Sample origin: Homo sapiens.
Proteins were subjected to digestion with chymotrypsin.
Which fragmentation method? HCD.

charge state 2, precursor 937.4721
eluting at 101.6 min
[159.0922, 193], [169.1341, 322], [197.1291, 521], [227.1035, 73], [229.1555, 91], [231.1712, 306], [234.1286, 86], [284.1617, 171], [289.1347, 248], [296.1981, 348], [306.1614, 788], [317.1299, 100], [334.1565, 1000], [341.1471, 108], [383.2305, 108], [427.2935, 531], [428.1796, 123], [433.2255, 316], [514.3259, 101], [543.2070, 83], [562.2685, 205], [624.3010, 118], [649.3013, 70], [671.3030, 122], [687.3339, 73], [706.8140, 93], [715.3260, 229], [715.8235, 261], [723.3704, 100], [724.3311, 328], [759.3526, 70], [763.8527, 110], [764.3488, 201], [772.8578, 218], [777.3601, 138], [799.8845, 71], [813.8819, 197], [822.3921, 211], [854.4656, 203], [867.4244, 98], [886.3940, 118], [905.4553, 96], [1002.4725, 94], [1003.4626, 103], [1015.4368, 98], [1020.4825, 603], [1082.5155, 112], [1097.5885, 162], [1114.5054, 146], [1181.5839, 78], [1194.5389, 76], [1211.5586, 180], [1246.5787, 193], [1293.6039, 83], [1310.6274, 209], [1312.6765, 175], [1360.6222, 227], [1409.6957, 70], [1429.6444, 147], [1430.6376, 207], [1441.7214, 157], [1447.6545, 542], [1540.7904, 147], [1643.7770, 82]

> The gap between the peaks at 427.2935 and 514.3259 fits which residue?
The distance between the peaks is 87.0324, which fits the residue mass of serine (S), 87.0320.

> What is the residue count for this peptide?
Its length is 16 residues.

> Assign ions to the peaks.
y_2 231.17
y_4 427.29
y_5 514.33
y_8 854.47
y_10 1097.59
y_12 1312.68
y_13 1441.72
y_14 1540.79
b_2 334.16
b_3 433.23
b_4 562.27
b_5 649.30
b_6 777.36
b_7 905.46
b_8 1020.48
b_10 1246.58
b_11 1360.62
b_12 1447.65
b_12²⁺ 724.33
b_13²⁺ 772.86
b_14 1643.78
b_14²⁺ 822.39
b_6-H2O 759.35
b_8-H2O 1002.47
b_8-NH3 1003.46
b_12-H2O 1429.64
b_12-NH3 1430.64
b_12-H2O²⁺ 715.33
b_12-NH3²⁺ 715.82
b_13-H2O²⁺ 763.85
b_13-NH3²⁺ 764.35
b_14-NH3²⁺ 813.88
a_2 306.16
internal PV-CO 169.13
internal PV 197.13
internal PE 227.10
internal SPV 284.16
internal PVV 296.20
internal PEN 341.15
internal SPVV 383.23
internal PENS 428.18
internal PENSPV 624.30
imm(W) 159.09

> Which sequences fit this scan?
WFVESQKDPENSPVVL
Certainty: 99%

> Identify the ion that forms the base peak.
At m/z 334.1565: b_2, corresponding to the first 2 residues (WF), charge 1+.

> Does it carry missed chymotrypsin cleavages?
Missed sites: 2, after W1 and F2.

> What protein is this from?
Lysosomal protective protein (CTSA, P10619), residues 65 to 80.